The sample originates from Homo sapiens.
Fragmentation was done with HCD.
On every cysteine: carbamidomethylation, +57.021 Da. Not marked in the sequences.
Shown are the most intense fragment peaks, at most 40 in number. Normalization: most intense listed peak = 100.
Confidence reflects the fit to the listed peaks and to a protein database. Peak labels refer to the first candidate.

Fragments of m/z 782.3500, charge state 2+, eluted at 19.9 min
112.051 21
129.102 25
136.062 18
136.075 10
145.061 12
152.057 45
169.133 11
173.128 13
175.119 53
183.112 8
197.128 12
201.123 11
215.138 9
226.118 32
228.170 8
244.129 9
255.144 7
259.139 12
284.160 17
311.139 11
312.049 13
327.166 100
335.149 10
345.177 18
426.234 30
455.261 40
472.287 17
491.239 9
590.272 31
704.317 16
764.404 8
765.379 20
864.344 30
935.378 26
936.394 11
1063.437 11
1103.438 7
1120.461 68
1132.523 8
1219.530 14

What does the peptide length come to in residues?
It contains 14 residues.

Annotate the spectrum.
b1 145.06, VT-CO internal 173.13, y1 175.12, VT-H2O internal 183.11, VT internal 201.12, b2-H2O 226.12, b2 244.13, b3-H2O 327.17, y2 335.15, b3 345.18, b4-H2O 426.23, y5 590.27, y6 704.32, y7 864.34, y8 935.38, y9 1063.44, y10-NH3 1103.44, y10 1120.46, y11 1219.53

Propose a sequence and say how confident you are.
[Carbamyl]-TVTVGQACNPSACR (90%)

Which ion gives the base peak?
m/z 327.166 is assigned as b3-H2O, that is, the first 3 residues (TVT), charge 1+ after loss of water.

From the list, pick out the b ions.
b1, b2 and b3.